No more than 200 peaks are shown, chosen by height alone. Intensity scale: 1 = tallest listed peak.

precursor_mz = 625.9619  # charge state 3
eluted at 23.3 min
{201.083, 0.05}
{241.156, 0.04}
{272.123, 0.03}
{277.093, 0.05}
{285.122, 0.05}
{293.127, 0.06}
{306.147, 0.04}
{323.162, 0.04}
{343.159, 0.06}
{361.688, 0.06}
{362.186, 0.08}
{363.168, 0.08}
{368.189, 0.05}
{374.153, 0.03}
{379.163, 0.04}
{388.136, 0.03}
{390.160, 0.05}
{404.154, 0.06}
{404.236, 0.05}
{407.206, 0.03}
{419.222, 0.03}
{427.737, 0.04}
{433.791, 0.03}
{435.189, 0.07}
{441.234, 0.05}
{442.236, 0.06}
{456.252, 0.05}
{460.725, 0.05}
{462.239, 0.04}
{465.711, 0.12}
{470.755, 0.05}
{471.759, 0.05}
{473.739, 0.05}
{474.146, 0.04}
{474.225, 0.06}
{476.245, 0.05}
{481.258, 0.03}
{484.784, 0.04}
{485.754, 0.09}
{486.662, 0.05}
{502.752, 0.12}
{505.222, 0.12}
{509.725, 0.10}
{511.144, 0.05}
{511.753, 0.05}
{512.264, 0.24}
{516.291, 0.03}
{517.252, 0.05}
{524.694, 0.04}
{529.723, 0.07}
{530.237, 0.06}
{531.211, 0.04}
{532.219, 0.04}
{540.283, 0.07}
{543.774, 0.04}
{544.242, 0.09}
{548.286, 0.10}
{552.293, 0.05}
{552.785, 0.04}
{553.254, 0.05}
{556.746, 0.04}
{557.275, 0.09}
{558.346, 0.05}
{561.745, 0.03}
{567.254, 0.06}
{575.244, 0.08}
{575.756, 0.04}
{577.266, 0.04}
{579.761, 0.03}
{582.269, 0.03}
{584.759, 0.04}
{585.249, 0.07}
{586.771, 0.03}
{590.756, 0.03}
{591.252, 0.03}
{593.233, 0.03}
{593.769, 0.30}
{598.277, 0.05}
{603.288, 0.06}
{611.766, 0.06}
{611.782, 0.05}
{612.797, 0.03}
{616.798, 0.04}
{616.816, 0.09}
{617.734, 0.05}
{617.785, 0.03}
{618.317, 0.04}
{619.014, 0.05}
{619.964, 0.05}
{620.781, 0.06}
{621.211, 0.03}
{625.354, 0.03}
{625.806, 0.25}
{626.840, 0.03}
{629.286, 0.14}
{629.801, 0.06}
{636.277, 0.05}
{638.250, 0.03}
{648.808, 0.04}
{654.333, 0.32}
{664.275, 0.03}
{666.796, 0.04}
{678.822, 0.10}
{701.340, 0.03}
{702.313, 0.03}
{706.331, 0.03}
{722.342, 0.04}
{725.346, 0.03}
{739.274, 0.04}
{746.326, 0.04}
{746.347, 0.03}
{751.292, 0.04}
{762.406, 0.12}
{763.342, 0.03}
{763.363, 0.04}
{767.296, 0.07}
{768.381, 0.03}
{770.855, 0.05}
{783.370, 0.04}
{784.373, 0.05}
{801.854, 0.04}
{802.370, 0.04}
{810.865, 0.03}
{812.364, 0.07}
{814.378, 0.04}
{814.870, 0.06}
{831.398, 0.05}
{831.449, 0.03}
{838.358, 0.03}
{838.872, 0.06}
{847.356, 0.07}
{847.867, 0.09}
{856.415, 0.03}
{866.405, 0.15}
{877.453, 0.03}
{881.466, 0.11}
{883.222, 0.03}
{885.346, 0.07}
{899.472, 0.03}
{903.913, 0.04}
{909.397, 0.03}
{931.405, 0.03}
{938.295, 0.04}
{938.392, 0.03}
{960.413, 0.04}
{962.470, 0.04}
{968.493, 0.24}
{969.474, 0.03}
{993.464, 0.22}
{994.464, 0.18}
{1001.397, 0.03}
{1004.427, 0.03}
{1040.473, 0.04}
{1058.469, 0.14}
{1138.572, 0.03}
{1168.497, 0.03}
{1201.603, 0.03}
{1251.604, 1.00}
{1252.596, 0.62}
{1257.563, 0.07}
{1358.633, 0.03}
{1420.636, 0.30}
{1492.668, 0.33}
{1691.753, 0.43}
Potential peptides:
#1 ALAEAYAQGAM[+15.9949]EGGHEVR (prob. 99%)
Mods: oxidation on M11
Molecular formula: C78H122N24O28S
Mass error: +3.1 ppm
Precursor neutral mass: 1874.864 Da
Fragment assignments:
- y4+, 540.283
- y6+, 654.333
- y7+, 783.370
- y8++, 465.711
- y10+, 1058.469
- y11++, 593.769
- y12+, 1257.563
- y12++, 629.286
- y13+, 1420.636
- y14++, 746.347
- y15++, 810.865
- y16+, 1691.753
- b5+, 456.252
- b16++, 801.854
- y10-H2O+, 1040.473
- y11-H2O++, 584.759
- y11-NH3++, 585.249
- y12-NH3++, 620.781
- y13-NH3++, 702.313
- prec-H2O+++, 619.964
- internal AEA, 272.123
- internal AYA, 306.147
- internal YAQ, 363.168
- internal AEAY, 435.189

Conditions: The sample was obtained from Caulobacter vibrioides NA1000. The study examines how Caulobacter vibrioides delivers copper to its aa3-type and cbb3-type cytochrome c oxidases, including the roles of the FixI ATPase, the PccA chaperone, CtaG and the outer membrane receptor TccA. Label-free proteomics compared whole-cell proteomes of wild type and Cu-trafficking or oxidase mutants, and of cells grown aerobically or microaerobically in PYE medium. The sample: strain: NA1000; material: whole cells. The protease used was trypsin. Source instrument: timsTOF Pro.